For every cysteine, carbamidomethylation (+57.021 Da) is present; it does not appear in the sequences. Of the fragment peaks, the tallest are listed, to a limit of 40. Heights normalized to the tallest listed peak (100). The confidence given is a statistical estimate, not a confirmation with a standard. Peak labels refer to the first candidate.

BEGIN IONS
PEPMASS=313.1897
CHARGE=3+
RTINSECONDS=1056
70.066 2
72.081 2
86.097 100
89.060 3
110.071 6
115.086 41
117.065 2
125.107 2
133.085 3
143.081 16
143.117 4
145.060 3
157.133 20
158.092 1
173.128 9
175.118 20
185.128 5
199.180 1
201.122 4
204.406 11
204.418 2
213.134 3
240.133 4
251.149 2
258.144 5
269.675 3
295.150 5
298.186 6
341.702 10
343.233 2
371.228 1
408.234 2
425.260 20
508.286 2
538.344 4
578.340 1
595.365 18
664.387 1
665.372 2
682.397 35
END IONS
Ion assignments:
175.118,y1 +R
425.260,y3 +LH
213.134,y3++
538.344,y4 +L
269.675,y4++
595.365,y5 +G
298.186,y5++
682.397,y6 +S
341.702,y6++
143.081,b2 +AA
158.092,y1-NH3
295.150,y2-NH3
408.234,y3-NH3
578.340,y5-NH3
664.387,y6-H2O
665.372,y6-NH3
115.086,a2
117.065,int SG-CO
145.060,int SG
157.133,int AL-CO
173.128,int LS-CO
185.128,int AL
201.122,int LS
240.133,int LSG-H2O
251.149,int LH
258.144,int LSG
371.228,int LSGL
86.097,Imm-L/I
110.071,Imm-H
Top hit: AALSGLLHR
Confidence: secure
Modified residues: none; Molecular formula: C41H72N14O11; Calculated mass: 936.5505 Da; Bonds covered: 6 of 8; Protein match: Trifunctional enzyme subunit beta, mitochondrial (Hadhb, Q99JY0); Location: 83-91; Measured neutral mass: 936.547 Da

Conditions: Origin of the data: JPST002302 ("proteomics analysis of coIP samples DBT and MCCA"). Origin (species): Mus musculus. Recorded for this sample: genotype: wild type; treatment: anti-DBT antibody pull-down. The sample was digested using trypsin. Fragmentation by HCD; spectra measured on Q Exactive.